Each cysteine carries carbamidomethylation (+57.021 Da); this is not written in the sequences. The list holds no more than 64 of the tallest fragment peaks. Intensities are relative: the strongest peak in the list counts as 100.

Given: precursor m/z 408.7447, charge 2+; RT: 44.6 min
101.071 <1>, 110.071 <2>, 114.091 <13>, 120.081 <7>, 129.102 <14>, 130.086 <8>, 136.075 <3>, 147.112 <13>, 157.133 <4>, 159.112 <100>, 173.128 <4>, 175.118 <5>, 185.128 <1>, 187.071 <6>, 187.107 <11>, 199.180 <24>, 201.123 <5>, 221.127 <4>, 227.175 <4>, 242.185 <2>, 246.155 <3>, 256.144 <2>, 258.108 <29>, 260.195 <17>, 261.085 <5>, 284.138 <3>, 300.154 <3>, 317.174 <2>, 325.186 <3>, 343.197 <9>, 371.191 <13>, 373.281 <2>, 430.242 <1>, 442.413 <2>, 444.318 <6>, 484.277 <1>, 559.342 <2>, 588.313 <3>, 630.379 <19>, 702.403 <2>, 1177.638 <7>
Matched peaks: 129.102: y1-H2O, 130.086: y1-NH3, 147.112: y1, 157.133: int(AI-CO), 159.112: a2, 185.128: int(AI), 187.071: int(AD), 187.107: b2, 199.180: int(IL-CO), 227.175: int(IL), 242.185: y2-H2O, 258.108: int(ADA), 260.195: y2, 300.154: int(DAI), 371.191: int(ADAI), 373.281: y3, 444.318: y4, 559.342: y5, 630.379: y6
Leading candidate: SVADAILK [secure, 99%]
Mods: none
Chemical formula: C36H65N9O12
Calculated mass: 815.4753 Da
Bond coverage: 6 of 7
Measured neutral mass: 815.475 Da
Order not shown by the fragments: S1-V2

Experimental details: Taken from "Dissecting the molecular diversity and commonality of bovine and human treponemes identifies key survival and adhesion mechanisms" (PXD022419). The protease here was trypsin. The spectra were recorded on Q Exactive.